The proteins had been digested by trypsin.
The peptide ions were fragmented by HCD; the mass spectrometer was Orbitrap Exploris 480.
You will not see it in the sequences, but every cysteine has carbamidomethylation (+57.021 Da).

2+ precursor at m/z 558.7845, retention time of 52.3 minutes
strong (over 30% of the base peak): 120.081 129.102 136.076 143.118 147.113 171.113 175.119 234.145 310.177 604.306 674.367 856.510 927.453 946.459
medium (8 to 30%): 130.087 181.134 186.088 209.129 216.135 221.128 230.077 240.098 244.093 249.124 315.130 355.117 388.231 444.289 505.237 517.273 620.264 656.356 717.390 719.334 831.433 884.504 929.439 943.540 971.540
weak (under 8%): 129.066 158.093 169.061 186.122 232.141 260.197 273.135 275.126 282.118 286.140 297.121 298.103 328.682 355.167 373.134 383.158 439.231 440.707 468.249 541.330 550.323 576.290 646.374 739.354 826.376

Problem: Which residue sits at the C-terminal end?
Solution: R, arginine.

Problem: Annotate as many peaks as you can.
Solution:
mz,ion
143.12,a2
158.09,y1-NH3
171.11,b2
175.12,y1
286.14,b3
383.16,b4-NH3
388.23,y3
517.27,y4
604.31,y5
717.39,y6
831.43,y7
929.44,y8-NH3
946.46,y8

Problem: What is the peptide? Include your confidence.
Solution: GIDNLSENVR, probability 99%

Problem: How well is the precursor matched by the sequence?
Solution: Theoretical m/z = 558.7858, thus error = -2.4 ppm.

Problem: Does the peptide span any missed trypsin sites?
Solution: There are none.

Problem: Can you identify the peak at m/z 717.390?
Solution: For m/z 717.390, the assignment is y6: the last 6 residues (LSENVR), charge 1+.